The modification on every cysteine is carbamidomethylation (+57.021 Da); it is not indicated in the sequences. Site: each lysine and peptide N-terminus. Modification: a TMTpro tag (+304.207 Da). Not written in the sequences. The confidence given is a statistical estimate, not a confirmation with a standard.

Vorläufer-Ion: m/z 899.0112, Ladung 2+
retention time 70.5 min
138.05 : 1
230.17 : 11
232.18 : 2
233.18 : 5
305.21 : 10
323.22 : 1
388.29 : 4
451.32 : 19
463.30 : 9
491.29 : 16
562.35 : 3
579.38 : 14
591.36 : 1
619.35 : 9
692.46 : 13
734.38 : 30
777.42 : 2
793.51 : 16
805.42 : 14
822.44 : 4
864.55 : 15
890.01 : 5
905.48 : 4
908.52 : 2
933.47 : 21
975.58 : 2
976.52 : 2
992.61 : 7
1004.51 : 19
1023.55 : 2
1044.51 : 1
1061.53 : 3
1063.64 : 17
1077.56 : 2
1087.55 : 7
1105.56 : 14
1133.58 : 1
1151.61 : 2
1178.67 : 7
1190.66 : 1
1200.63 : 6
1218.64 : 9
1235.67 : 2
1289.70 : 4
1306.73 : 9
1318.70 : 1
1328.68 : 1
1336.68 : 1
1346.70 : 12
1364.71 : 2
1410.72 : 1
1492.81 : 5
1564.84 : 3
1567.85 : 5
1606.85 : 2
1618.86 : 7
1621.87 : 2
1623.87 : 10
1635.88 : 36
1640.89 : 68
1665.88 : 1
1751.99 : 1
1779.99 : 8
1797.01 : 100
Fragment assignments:
305.21	tag ion
451.32	y1
463.30	a1
491.29	b1
562.35	y2-17
579.38	y2
591.36	a2
619.35	b2
692.46	y3
734.38	b3
777.42	a4
793.51	y4
805.42	b4
864.55	y5
890.01	precursor-18(2+)
905.48	a5
933.47	b5
975.58	y6-17
976.52	a6
992.61	y6
1004.51	b6
1063.64	y7
1077.56	a7
1087.55	b7-18
1105.56	b7
1178.67	y8
1200.63	b8-18
1218.64	b8
1289.70	y9-17
1306.73	y9
1318.70	a9
1328.68	b9-18
1346.70	b9
1797.01	precursor
Peptide candidates:
1) WQDAQATLQK, almost certain, 99%
Modified residues: only the fixed ones | Monoisotopic mass: 1796.0078 Da | Precursor mass error: +0.0 ppm | Explained intensity: 68% | Species: Rattus norvegicus | Residues whose order the peaks leave open: none

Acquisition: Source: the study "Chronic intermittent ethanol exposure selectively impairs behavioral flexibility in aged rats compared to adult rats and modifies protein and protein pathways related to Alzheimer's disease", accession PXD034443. Species sampled: Rattus norvegicus. Digestion enzyme: trypsin. For these measurements the instrument was Q Exactive HF.